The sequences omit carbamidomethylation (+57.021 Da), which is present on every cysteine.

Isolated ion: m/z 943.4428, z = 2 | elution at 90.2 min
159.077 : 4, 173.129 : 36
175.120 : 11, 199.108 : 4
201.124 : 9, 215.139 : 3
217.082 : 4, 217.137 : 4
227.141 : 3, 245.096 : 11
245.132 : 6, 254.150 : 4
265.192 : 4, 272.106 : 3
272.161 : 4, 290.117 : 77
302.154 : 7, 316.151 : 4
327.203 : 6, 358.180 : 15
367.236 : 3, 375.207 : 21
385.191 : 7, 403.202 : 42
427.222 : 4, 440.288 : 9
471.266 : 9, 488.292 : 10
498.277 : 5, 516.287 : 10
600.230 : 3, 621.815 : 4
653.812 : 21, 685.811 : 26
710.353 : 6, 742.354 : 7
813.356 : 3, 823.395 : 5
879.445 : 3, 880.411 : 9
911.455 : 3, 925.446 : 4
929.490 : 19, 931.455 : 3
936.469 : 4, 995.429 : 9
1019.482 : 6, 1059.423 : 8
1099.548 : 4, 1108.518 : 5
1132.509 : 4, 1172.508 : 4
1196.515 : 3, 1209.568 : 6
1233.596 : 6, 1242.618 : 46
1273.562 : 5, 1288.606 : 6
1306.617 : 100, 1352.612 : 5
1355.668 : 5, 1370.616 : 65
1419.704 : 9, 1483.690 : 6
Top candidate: TGMLLPTLDMTM(+15.99)M(+15.99)KDR (prob. 55%) / TGMLLPTLDM(+15.99)TM(+15.99)MKDR (prob. 20%) / TGMLLPTLDM(+15.99)TMM(+15.99)KDR (prob. 15%)
The peaks do not settle the modification site.
Measured neutral mass: 1884.871 Da
Ions assigned (first sequence): b2 = 159.077 | y1 = 175.120 | b3-H2O = 272.106 | b3 = 290.117 | GML internal = 302.154 | a4 = 375.207 | b4-H2O = 385.191 | b4 = 403.202 | PTLD internal = 427.222 | a5 = 488.292 | b5-H2O = 498.277 | b5 = 516.287 | y11-CH4SO 2+ = 653.812 | y11 2+ = 685.811 | y12-CH4SO 2+ = 710.353 | y12 2+ = 742.354 | y6 = 813.356 | precursor-CH4SO 2+ = 911.455 | y8-CH4SO = 995.429 | y8 = 1059.423 | y9-CH4SO = 1108.518 | y9 = 1172.508 | y10-CH4SO = 1209.568 | y10 = 1273.562 | y11-CH4SO = 1306.617 | y11-H2O = 1352.612 | y11 = 1370.616 | y12-CH4SO = 1419.704 | y12 = 1483.690

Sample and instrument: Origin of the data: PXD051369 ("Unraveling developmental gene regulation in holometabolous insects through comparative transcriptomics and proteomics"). The sample was sourced from Bombyx mori. Recorded for this sample: material: whole animal; time: pupa, day 3 post-pupation; stage: pupa. The protein sample was treated with trypsin for digestion. Instrument = Orbitrap Exploris 480; fragmentation = HCD.